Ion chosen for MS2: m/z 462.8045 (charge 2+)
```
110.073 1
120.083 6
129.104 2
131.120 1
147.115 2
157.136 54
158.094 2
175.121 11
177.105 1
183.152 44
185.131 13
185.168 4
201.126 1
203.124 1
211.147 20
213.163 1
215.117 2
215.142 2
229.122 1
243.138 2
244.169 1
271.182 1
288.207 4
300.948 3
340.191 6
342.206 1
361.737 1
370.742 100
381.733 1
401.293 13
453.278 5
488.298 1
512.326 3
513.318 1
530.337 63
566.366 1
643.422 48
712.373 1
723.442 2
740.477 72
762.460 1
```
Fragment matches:
175.121 → y1 +R
288.207 → y2 +I
401.293 → y3 +L
530.337 → y4 +E
643.422 → y5 +L
740.477 → y6 +P
370.742 → y6++
185.131 → b2 +AL
158.094 → y1-NH3
271.182 → y2-NH3
512.326 → y4-H2O
361.737 → y6-H2O++
157.136 → a2
183.152 → int. LP-CO
211.147 → int. LP
215.142 → int. LE-CO
243.138 → int. LE
340.191 → int. PLE
453.278 → int. LPLE
566.366 → int. PLELI
Peptide: ALPLELIR
Confidence: confident, 99%
PTMs: none; Precursor error: +15.2 ppm; Intensity explained: 93%; Cleavages seen: 6 of 7; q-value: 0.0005; Taxon: Carnobacterium divergens; Measured neutral mass: 923.594 Da

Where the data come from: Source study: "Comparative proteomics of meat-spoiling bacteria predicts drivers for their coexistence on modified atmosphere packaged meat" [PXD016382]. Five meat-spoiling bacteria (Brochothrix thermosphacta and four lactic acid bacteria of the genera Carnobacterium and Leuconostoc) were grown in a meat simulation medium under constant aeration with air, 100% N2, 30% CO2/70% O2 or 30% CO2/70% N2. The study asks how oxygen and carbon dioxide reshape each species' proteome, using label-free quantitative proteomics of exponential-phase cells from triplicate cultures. Experimental condition: material: bacterial cells; medium: meat simulation medium; time: exponential growth phase. Digested with trypsin. MS/MS on Q Exactive HF-X, fragmentation by HCD.